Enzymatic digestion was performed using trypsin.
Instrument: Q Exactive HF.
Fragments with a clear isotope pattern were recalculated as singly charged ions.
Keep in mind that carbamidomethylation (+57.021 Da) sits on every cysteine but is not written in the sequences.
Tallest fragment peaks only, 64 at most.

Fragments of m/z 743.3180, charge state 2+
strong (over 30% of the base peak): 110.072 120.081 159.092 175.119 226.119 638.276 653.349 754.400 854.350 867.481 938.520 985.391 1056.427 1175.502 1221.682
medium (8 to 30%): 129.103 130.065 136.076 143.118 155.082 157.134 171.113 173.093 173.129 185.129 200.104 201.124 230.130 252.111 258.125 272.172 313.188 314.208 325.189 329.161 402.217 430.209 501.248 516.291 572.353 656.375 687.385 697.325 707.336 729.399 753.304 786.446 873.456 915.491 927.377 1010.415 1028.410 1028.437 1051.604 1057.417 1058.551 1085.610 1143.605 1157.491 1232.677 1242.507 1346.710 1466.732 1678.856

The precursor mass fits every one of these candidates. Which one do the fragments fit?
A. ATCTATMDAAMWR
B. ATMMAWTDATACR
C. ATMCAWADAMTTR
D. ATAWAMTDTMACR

It is D, ATAWAMTDTMACR. The number of matched b and y ions is 2 for A, 2 for B, 2 for C and 10 for D.

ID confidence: 99%
Assignments:
175.12: y1
638.28: y5
753.30: y6
854.35: y7
985.39: y8
1056.43: y9
1242.51: y10
173.09: b2
430.21: b4
501.25: b5
155.08: b2-H2O
226.12: b3-H2O
402.22: a4
329.16: AWA internal
159.09: immonium W